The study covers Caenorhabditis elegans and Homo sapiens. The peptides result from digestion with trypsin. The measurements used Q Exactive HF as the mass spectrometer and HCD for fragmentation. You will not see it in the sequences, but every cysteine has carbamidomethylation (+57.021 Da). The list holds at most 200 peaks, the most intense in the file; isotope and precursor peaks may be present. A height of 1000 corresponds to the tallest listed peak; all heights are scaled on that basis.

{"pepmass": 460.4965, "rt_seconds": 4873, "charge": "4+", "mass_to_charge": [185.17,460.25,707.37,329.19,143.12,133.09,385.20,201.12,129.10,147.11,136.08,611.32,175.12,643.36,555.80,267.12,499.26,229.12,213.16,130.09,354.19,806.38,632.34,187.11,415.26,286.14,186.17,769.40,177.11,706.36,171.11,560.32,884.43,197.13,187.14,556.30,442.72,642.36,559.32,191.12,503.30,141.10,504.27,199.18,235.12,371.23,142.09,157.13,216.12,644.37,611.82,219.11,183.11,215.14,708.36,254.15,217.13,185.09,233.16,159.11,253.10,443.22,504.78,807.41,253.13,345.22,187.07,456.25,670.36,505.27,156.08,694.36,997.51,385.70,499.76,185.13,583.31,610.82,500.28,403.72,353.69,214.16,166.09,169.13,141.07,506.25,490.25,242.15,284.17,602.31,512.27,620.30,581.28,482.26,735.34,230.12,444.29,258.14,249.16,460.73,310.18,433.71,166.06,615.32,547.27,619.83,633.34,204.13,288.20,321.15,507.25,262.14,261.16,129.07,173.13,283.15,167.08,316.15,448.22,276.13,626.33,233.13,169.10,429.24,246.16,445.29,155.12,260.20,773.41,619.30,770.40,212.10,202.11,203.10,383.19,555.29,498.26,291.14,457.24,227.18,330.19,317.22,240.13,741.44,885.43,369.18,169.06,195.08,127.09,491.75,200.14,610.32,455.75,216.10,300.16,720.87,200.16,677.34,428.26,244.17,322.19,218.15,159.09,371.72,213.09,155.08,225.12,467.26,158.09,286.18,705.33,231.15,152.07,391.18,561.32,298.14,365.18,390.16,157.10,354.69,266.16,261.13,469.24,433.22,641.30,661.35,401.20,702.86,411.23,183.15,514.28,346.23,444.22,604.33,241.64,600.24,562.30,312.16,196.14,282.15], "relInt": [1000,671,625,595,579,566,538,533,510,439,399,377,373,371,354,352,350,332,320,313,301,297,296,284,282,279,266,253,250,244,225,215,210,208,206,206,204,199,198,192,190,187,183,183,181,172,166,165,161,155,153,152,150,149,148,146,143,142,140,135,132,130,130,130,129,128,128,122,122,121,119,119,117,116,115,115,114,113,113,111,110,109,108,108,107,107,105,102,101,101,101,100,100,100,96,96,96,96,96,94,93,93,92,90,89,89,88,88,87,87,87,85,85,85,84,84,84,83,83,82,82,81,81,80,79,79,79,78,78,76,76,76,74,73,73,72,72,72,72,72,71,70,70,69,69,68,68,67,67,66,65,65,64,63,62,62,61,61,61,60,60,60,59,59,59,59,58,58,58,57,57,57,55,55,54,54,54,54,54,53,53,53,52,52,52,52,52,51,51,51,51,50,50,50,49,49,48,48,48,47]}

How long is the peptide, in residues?
Number of residues: 16.

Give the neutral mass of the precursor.
Evaluating 4 × (m/z − 1.00728) gives 1837.957 Da.

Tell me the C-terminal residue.
K, lysine.

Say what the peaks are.
129.10 is y1-H2O | 130.09 is y1-NH3 | 147.11 is y1 | 200.14 is y2-H2O | 201.12 is a2 | 218.15 is y2 | 229.12 is b2 | 258.14 is a3 | 282.15 is int. EGL-H2O | 286.14 is b3 | 300.16 is int. EGL | 385.20 is y6++ | 385.70 is y6++ 13C | 401.20 is int. EGLT | 433.71 is y7-H2O++ | 442.72 is y7++ | 443.22 is y7++ 13C | 456.25 is prec-NH3++++ | 482.26 is b5-H2O | 490.25 is y8-H2O++ | 499.26 is y8++ | 499.76 is y8++ 13C | 500.28 is b5 | 503.30 is y4 | 555.80 is y9++ | 556.30 is y9++ 13C | 583.31 is b6-H2O | 604.33 is b11++ | 610.82 is y10-H2O++ | 611.32 is y10-NH3++ | 611.82 is y10-NH3++ 13C | 619.83 is y10++ | 632.34 is y5 | 661.35 is y11-H2O++ | 670.36 is y11++ | 720.87 is y12++ | 769.40 is y6 | 770.40 is y6 13C | 884.43 is y7 | 885.43 is y7 13C | 997.51 is y8

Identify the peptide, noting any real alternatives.
1. VEGLTTQLLDHEERAK - very strong, 99%

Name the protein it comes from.
Myosin-11 (nmy-1, Q20641, Caenorhabditis elegans), residues 1007 to 1022.

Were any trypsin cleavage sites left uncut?
Count: 1. Location: after R14.